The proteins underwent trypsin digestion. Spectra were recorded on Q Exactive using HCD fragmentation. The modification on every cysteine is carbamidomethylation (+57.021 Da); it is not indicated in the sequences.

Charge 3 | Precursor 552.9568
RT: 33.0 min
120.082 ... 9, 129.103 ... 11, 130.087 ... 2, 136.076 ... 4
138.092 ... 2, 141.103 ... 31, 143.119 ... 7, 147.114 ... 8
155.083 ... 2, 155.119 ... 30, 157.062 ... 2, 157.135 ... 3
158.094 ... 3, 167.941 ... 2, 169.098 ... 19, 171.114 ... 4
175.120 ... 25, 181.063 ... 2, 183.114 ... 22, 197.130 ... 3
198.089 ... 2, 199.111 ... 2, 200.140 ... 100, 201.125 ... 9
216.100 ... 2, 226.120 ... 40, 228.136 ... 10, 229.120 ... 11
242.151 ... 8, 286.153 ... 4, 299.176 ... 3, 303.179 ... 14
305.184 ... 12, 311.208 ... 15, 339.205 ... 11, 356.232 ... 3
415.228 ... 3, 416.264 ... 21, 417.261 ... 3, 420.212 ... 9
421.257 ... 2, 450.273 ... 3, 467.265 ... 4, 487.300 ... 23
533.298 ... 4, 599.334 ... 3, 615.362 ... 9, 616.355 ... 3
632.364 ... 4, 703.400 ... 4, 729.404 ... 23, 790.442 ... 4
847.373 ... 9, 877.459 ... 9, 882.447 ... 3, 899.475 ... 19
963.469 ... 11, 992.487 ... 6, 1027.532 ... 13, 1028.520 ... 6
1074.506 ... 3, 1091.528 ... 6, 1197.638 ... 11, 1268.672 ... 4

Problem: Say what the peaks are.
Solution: 200.140: a2 | 226.120: int PAG | 175.120: y1 | 487.300: y4 | 729.404: y6 | 416.264: y3 | 899.475: y8-CH4SO | 303.179: y2 | 1027.532: y9-CH4SO | 339.205: int IPAG | 1197.638: y11-CH4SO | 963.469: y8 | 228.136: b2 | 615.362: y5 | 242.151: int AGL | 1091.528: y9 | 286.153: y2-NH3 | 467.265: int PAGLQ | 1268.672: y12-CH4SO | 1074.506: y9-NH3 | 158.094: y1-NH3

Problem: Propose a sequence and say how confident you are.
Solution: NIPAGLQSM[+15.9949]NQALQR
Certainty: 99%

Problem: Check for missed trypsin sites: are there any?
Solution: It has none.

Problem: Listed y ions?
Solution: y1, y2, y3, y4, y5, y6, y8 and y9.